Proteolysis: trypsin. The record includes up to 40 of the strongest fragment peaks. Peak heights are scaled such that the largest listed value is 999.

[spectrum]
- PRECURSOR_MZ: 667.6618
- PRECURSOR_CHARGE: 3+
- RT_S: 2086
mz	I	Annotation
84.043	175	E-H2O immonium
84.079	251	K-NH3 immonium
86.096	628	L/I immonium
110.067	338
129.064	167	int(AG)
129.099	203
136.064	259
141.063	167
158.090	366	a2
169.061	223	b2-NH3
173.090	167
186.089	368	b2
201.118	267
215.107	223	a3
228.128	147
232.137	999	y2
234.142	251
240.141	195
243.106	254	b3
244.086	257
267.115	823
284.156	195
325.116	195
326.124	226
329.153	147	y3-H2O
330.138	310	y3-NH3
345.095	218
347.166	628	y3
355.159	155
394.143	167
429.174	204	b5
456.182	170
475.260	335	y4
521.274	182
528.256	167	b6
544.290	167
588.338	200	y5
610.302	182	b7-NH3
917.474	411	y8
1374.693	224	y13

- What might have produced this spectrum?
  {"NAGADVVGGDDLAEEIKN(deam)GR": 0.98}

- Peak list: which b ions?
  b2, b3, b5 and b6.

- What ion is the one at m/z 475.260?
  Identity of m/z 475.260: y4 - the last 4 residues (KNGR), charge 1+.

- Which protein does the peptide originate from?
  Large ribosomal subunit protein uL1 (rplA, P56029, Helicobacter pylori), residues 90 to 109.